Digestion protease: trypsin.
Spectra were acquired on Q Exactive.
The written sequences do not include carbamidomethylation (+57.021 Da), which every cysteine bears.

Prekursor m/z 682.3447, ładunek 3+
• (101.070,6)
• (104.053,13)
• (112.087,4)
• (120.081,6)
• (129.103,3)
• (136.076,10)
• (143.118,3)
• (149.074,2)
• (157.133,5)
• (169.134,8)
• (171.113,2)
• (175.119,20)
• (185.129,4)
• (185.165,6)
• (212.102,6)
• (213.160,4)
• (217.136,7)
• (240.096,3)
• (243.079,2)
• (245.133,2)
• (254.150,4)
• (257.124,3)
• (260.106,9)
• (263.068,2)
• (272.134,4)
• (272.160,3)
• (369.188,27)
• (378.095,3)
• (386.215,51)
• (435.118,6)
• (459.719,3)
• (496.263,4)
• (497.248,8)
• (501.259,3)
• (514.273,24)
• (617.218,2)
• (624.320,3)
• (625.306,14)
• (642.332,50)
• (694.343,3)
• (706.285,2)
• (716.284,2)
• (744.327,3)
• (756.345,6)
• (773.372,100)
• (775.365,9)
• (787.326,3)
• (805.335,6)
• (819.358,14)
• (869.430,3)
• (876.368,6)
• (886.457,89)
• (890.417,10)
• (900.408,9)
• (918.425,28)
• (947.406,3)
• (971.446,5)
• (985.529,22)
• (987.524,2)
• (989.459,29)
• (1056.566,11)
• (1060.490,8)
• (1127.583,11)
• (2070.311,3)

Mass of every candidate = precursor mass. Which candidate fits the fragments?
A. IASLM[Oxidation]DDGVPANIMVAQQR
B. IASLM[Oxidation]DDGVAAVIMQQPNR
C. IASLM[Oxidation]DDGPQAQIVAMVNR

B fits best.

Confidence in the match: 99%
Matched peaks: 773.372 y6, 886.457 y7, 386.215 y3, 642.332 y5, 989.459 b10, 918.425 b9, 369.188 y3-NH3, 514.273 y4, 985.529 y8, 175.119 y1, 625.306 y5-NH3, 819.358 b8, 104.053 M immonium, 1056.566 y9, 900.408 b9-H2O, 260.106 internal MQ, 1060.490 b11, 497.248 y4-NH3, 217.136 internal IM-CO, 212.102 internal PN, 101.070 Q immonium, 185.165 internal VI-CO, 435.118 internal M[Oxidation]DDG, 756.345 y6-NH3, 157.133 a2, 971.446 b10-H2O, 254.150 b3-H2O, 272.134 y2-NH3, 213.160 internal VI, 185.129 b2, 496.263 y4-H2O, 112.087 R-NH3 immonium, 143.118 internal VA-CO, 272.160 b3, 257.124 internal QQ, 869.430 y7-NH3, 378.095 internal M[Oxidation]DD, 744.327 b7-H2O, 245.133 internal IM, 263.068 internal M[Oxidation]D, 171.113 internal VA